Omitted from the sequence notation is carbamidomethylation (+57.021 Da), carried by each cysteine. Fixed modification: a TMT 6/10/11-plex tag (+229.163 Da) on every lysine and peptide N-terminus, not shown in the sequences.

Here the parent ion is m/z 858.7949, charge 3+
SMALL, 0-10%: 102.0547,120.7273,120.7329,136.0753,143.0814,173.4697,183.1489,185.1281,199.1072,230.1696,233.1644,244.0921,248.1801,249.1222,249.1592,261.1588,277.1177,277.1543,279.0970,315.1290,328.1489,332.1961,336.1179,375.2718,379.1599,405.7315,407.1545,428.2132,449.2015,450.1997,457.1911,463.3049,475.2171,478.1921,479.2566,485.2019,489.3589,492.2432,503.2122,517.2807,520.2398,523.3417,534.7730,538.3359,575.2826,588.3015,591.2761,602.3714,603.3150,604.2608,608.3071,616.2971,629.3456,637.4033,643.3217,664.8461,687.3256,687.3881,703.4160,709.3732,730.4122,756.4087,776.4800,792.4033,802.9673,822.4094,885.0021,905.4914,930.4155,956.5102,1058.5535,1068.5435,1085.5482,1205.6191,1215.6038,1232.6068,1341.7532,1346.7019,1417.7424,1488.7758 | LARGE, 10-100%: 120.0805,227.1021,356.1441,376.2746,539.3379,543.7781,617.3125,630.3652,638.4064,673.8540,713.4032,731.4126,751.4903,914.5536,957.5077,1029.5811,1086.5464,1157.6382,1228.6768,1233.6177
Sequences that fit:
  TGEITPEEFLAAGDYLVYK	0.99
Molecular formula: C114[13C]8H186N22[15N]2O36
Monoisotopic mass: 2573.3671 Da
Mass error: -1.6 ppm
Bonds covered: 15 of 18
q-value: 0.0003
Source protein: Autophagy-related protein 3 (CTHT_0011910, G0S107)
Order not fixed by the main ion series: T1-E3, P6-E7
Matched peaks:
- immonium E, 102.0547
- immonium F, 120.0805
- immonium Y, 136.0753
- internal-AA, 143.0814
- internal-LA, 185.1281
- internal-TP, 199.1072
- internal-PE, 227.1021
- intact tag, 230.1696
- internal-FL-CO, 233.1644
- internal-AGD, 244.0921
- internal-EF-CO, 249.1222
- internal-YL-CO, 249.1592
- internal-FL, 261.1588
- internal-EF, 277.1177
- internal-YL, 277.1543
- internal-DY, 279.0970
- internal-AAGD, 315.1290
- internal-TPE, 328.1489
- internal-FLA, 332.1961
- internal-GDY, 336.1179
- internal-PEE, 356.1441
- y1, 376.2746
- internal-AGDY, 407.1545
- internal-GDYL, 449.2015
- internal-TPEE, 457.1911
- internal-PEEF, 503.2122
- b3, 517.2807
- y2, 539.3379
- a4, 602.3714
- internal-PEEFL, 616.2971
- b4, 630.3652
- y3, 638.4064
- a5, 703.4160
- b5-H2O, 713.4032
- b5, 731.4126
- y4, 751.4903
- y5, 914.5536
- b7, 957.5077
- y6, 1029.5811
- a8, 1058.5535
- b8-H2O, 1068.5435
- b8, 1086.5464
- y8, 1157.6382
- a9, 1205.6191
- b9-H2O, 1215.6038
- y9, 1228.6768
- b9, 1233.6177
- y10, 1341.7532
- b10, 1346.7019
- b11, 1417.7424
- b12, 1488.7758

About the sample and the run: Species sampled: Thermochaetoides thermophila. Experimental condition: strain: CGMCC 3.17990; material: mycelium; medium: CCM medium; time: 3 days growth; temperature: 30, 50 and 55 °C mixed in one TMT set; fraction: 17. The peptides result from digestion with trypsin. Setup: Q Exactive Plus, HCD.